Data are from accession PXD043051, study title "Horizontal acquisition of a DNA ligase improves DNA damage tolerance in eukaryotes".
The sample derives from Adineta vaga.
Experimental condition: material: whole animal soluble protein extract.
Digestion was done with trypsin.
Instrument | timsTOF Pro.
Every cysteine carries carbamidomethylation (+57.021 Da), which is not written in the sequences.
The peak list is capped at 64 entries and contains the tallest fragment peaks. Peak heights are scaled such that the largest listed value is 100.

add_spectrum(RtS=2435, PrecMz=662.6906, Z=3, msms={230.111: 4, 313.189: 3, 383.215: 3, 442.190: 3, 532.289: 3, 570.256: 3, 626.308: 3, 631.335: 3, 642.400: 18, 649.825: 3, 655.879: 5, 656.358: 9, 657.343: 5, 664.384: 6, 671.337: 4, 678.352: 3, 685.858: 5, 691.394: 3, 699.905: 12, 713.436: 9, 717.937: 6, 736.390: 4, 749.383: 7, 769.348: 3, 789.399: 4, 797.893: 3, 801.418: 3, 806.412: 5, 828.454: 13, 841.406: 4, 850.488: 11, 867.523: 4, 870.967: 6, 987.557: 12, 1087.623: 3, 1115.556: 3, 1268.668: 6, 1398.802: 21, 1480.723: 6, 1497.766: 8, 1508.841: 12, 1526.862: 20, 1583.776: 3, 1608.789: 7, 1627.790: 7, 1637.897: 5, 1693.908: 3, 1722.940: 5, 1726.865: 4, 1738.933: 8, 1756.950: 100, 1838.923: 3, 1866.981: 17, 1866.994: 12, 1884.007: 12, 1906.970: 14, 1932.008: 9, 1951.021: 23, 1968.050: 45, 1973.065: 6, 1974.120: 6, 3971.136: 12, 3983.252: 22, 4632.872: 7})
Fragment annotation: b2 230.111, y5-NH3(2+) 313.189, b4-H2O 442.190, b5-H2O 570.256, y5 642.400, y11-NH3(2+) 655.879, y11(2+) 664.384, y12-NH3(2+) 691.394, y12(2+) 699.905, y6 713.436, b7-H2O 769.348, y14(2+) 828.454, y7 850.488, y8 987.557, y12 1398.802, y13 1526.862, b14 1627.790, y14-H2O 1637.897, b15 1726.865, y15-H2O 1738.933, y15 1756.950, y16-H2O 1866.994
Call: TQTEQAQLVHHAPWVLK (very high)
Elemental formula: C90H140N26O25
Calculated mass: 1985.0483 Da
Mass error: +0.8 ppm
Matched intensity: 47%
Bonds covered: 11 of 16
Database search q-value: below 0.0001
Stretches of unproven order: T1-Q2, Q7-V9, P13-W14, L16-K17